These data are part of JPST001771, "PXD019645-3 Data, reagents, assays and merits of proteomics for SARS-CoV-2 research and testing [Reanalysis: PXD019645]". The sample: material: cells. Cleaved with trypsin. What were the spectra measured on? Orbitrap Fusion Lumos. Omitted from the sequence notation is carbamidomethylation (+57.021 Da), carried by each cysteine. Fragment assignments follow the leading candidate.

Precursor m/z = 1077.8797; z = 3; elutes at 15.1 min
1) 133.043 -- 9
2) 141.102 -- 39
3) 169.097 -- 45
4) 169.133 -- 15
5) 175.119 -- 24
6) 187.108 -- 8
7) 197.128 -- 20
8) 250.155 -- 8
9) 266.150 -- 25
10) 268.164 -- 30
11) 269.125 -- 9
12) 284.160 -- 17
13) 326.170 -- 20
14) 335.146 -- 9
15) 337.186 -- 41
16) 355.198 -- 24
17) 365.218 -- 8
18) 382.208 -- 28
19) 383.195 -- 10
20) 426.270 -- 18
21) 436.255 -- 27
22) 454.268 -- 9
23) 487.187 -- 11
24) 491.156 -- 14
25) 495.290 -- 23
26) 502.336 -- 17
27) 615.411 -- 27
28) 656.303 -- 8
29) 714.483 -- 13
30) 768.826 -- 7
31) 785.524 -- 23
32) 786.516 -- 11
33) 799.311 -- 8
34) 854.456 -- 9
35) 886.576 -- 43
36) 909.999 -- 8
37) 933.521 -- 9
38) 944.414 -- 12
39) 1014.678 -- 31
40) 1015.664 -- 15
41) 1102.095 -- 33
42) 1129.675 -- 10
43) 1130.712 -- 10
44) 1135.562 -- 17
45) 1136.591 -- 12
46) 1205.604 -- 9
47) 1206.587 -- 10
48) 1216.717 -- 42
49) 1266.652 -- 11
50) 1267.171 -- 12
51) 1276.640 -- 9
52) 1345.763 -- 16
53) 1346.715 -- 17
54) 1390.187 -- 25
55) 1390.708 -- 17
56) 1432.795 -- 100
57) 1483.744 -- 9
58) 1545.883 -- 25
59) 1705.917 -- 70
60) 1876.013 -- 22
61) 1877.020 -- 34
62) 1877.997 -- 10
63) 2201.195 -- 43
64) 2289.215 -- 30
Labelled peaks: C(cam) immonium (133.043), a2 (141.102), b2 (169.097), internal PV-CO (169.133), y1 (175.119), internal VS (187.108), internal PV (197.128), b3-H2O (250.155), internal PVS-H2O (266.150), b3 (268.164), internal PVS (284.160), internal PLD (326.170), b4-H2O (337.186), b4 (355.198), internal PLDG (383.195), a5 (426.270), b5-H2O (436.255), b5 (454.268), y4 (502.336), y5 (615.411), internal PLDGIC (656.303), y6 (714.483), y7 (785.524), y8 (886.576), y16 2+ (909.999), b10 (944.414), y9 (1014.678), y10 (1129.675), y11 (1216.717), y12 (1345.763), y13 (1432.795), y14 (1545.883), y15 (1705.917), y17 (1876.013), y17 M+1 (1877.020), y20 (2201.195)
Likeliest peptide: APVSVSCGGESPLDGICLSESDKTAVLTLIR - 0.99
Molecular formula: C136H231N37O49S2 | Explained intensity: 70% | Bonds covered: 21 of 30 | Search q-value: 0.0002 | Precursor neutral mass: 3230.617 Da